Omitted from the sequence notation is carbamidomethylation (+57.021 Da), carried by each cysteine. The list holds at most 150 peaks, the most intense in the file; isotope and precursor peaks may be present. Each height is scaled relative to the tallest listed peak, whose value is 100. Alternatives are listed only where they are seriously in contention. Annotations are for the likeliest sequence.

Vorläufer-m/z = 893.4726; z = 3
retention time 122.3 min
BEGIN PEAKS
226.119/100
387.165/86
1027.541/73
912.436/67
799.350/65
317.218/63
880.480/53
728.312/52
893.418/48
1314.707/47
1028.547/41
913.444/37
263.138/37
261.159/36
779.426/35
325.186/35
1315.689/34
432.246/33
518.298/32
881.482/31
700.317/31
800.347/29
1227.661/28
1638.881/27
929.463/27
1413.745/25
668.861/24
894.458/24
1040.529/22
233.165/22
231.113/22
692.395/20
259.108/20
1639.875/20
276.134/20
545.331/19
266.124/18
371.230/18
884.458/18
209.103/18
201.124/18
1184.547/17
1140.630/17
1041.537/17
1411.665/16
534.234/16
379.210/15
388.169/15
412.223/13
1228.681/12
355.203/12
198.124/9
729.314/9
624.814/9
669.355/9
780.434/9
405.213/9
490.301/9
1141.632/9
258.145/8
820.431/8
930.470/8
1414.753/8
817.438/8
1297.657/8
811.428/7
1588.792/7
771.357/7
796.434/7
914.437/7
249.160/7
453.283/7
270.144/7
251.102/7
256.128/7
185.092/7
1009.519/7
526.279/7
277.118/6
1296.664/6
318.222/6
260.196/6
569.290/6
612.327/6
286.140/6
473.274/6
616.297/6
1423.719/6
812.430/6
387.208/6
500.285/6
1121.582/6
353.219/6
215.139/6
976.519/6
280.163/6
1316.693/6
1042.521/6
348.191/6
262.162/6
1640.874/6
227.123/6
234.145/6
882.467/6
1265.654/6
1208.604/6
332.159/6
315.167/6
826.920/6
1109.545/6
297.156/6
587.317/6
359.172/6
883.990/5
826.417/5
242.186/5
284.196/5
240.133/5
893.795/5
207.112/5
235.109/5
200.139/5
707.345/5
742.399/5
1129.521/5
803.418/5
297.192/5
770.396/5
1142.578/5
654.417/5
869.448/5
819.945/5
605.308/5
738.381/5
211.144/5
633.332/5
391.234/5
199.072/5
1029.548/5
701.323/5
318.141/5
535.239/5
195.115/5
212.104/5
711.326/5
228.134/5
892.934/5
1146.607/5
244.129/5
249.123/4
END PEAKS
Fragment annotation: 260.196 is y2; 317.218 is y3; 432.246 is y4; 545.331 is y5; 692.395 is y6; 779.426 is y7; 880.480 is y8; 1027.541 is y9; 1140.630 is y10; 1227.661 is y11; 1314.707 is y12; 1413.745 is y13; 1638.881 is y15; 819.945 is y15(2+); 883.990 is y16(2+); 1146.607 is y21(2+); 259.108 is b2; 387.165 is b3; 534.234 is b4; 728.312 is b6; 799.350 is b7; 912.436 is b8; 1040.529 is b9; 569.290 is b10(2+); 1265.654 is b11; 633.332 is b11(2+); 826.417 is b15(2+); 242.186 is y2-H2O; 1009.519 is y9-H2O; 1296.664 is y12-H2O; 1297.657 is y12-NH3; 811.428 is y15-NH3(2+); 624.814 is b11-NH3(2+); 817.438 is b15-H2O(2+); 231.113 is a2; 359.172 is a3; 700.317 is a6; 771.357 is a7; 198.124 is internal-PQ-CO; 200.139 is internal-QV-CO; 201.124 is internal-SI; 207.112 is internal-SF-CO; 209.103 is internal-HA; 226.119 is internal-PQ; 228.134 is internal-QV; 233.165 is internal-IF-CO; 235.109 is internal-SF; 249.123 is internal-FT; 261.159 is internal-IF; 266.124 is internal-GHA; 276.134 is internal-FQ; 286.140 is internal-LDG; 297.156 is internal-QVS-H2O; 315.167 is internal-QVS; 325.186 is internal-PQV; 348.191 is internal-SIF; 379.210 is internal-GHAL; 453.283 is internal-KPQV; 227.123 is internal-PQ iso1; 262.162 is internal-IF iso1; 318.222 is y3 iso1; 388.169 is b3 iso1; 535.239 is b4 iso1; 701.323 is a6 iso1; 729.314 is b6 iso1; 780.434 is y7 iso1; 800.347 is b7 iso1; 826.920 is b15(2+) iso1; 881.482 is y8 iso1; 913.444 is b8 iso1; 1028.547 is y9 iso1; 1029.548 is y9 iso2; 1041.537 is b9 iso1; 1141.632 is y10 iso1; 1414.753 is y13 iso1; 1639.875 is y15 iso1; 1640.874 is y15 iso2
Candidate: (pyro)-QFQFGHALKPQVSSIFTSFLDGLK, probability 0.99
PTMs: cyclisation to pyroglutamate on the N-terminus; Formula: C127H188N30O34; Error: +2.1 ppm; Intensity explained: 69%; Species: Homo sapiens; Order not fixed by the main ion series: Q1-F2, G5-H6, L23-K24

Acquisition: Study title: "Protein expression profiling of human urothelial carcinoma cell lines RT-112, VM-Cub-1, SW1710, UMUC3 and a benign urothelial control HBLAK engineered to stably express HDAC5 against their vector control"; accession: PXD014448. The specimen is from Homo sapiens. Sample details: strain: SW1710; material: cultured cells; genotype: empty vector control; health: urothelial carcinoma; medium: DMEM GlutaMAX with 10% fetal calf serum. Protein digestion was performed with trypsin. MS2 spectra: HCD, acquired on Q Exactive.